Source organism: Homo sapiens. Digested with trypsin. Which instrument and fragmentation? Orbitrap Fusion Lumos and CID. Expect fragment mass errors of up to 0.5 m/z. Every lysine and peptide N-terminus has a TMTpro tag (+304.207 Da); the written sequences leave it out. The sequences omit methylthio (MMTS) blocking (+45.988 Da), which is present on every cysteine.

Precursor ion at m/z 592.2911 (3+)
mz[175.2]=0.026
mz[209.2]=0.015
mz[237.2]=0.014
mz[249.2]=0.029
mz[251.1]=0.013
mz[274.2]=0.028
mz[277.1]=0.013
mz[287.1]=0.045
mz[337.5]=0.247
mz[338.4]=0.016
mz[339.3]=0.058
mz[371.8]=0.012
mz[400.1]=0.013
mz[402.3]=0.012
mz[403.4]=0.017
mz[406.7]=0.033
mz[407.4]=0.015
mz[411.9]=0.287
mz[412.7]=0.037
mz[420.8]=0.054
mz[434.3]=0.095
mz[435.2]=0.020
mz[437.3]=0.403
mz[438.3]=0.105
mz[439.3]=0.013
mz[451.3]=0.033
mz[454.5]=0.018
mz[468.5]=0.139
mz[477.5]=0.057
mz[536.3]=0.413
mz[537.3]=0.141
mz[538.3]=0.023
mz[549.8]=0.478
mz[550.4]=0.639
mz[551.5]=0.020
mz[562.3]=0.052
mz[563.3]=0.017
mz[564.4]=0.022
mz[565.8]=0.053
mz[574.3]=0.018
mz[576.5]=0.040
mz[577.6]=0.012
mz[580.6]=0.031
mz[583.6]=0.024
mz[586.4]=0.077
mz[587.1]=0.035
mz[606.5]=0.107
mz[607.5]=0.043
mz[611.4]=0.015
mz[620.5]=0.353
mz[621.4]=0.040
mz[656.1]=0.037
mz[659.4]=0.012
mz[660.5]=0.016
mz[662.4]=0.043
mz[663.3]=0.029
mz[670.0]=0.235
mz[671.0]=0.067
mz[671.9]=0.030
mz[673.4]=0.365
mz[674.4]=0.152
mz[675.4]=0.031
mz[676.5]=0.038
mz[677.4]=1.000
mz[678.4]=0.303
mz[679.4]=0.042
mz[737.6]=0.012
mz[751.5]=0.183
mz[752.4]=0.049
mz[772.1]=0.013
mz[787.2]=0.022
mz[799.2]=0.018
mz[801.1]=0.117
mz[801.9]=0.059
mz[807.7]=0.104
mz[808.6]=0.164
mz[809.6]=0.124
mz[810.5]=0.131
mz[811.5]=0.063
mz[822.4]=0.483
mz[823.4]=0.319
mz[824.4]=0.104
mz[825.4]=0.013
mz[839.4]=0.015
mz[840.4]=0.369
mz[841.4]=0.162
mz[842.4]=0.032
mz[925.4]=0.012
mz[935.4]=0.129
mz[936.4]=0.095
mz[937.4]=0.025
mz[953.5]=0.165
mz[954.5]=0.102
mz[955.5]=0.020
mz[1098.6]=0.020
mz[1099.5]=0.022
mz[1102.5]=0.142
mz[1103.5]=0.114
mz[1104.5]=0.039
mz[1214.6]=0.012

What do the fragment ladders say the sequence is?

A neutral mass of 1773.851 Da follows from the precursor at m/z 592.2911 with charge 3+.

The y ladder begins at 19.018 (water plus a proton) and is read from the C-terminus:
y1 175.2: +156.2 = R
y2 274.2: +99.0 = V
y3 437.3: +163.1 = Y
y4 536.3: +99.0 = V
y5 673.4: +137.1 = H
y6 822.4: +149.0 = C(+45.99)
y7 935.4: +113.0 = L/I
y8 1098.6: +163.2 = Y
From: last y ion; to: whole peptide (MH+); difference: 676.3 = maybe W + W, after taking off the terminal +304.21

b ions read from the N-terminal end; the starting point is a proton (1.007):
b1 434.3: +433.3 = E with the terminal +304.21
b2 562.3: +128.0 = Q
b3 677.4: +115.1 = D
b4 840.4: +163.0 = Y
b5 953.5: +113.1 = L/I
b6 1102.5: +149.0 = C(+45.99)

The match is EQDYLCHVYVR (calculated mass 1773.850 Da). The steps do not tell L from I, so the letters chosen there are not shown by the ladders.

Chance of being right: 99%
Identified fragments: 175.2 y1 | 274.2 y2 | 337.5 y5^2 | 411.9 y6^2 | 434.3 b1 | 435.2 b1 M+1 | 437.3 y3 | 438.3 y3 M+1 | 468.5 y7^2 or b5-H2O^2 | 536.3 y4 | 537.3 y4 M+1 | 549.8 y8^2 | 562.3 b2 | 563.3 b2 M+1 | 620.5 b7^2 | 670.0 b8^2 | 673.4 y5 | 674.4 y5 M+1 | 677.4 b3 | 678.4 b3 M+1 | 751.5 b9^2 | 801.1 b10^2 | 822.4 y6 | 823.4 y6 M+1 | 840.4 b4 | 841.4 b4 M+1 | 935.4 y7 | 936.4 y7 M+1 | 953.5 b5 | 954.5 b5 M+1 | 1098.6 y8 | 1102.5 b6 | 1103.5 b6 M+1